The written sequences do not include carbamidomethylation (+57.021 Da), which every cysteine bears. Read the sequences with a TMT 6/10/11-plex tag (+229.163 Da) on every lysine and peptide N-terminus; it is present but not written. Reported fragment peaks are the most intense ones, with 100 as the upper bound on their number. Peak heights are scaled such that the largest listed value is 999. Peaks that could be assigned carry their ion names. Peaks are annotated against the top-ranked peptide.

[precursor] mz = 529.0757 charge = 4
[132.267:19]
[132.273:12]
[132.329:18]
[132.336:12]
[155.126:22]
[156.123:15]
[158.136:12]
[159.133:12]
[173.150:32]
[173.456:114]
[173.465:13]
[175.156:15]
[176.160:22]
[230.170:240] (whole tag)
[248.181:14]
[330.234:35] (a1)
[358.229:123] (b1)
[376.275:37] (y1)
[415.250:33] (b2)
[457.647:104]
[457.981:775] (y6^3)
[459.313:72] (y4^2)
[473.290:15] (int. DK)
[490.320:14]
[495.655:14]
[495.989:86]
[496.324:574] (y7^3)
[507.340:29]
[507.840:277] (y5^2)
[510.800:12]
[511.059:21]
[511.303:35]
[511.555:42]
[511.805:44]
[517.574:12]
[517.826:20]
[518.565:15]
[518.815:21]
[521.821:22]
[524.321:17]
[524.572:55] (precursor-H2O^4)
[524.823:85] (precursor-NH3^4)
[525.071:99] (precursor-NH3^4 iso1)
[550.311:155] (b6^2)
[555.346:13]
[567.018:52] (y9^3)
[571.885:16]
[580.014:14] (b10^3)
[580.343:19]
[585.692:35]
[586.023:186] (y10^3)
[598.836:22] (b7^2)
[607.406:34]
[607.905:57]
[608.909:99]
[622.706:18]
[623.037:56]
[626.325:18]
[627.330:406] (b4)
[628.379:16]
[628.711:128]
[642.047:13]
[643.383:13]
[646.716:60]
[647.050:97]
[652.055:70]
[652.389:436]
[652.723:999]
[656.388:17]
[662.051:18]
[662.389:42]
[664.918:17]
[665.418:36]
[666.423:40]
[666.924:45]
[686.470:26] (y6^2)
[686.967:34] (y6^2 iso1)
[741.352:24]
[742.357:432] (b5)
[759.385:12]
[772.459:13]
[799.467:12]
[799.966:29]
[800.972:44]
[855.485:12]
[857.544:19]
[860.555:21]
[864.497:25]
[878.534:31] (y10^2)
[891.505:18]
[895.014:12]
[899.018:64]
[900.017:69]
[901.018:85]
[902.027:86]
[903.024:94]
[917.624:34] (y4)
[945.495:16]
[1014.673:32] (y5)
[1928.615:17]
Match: QGPDDKPPSKK
Assignment confidence: secure
Formula: C83[13C]16H165N19[15N]4O26
Backbone bonds with an ion: 7 of 10
Organism: Homo sapiens

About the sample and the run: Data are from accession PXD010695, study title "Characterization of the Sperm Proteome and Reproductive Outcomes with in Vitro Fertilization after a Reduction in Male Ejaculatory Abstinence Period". The sample comes from Homo sapiens. Sample details: material: sperm from semen; clinical group: normal. The peptides result from digestion with trypsin. MS2 spectra: HCD, acquired on Orbitrap Fusion.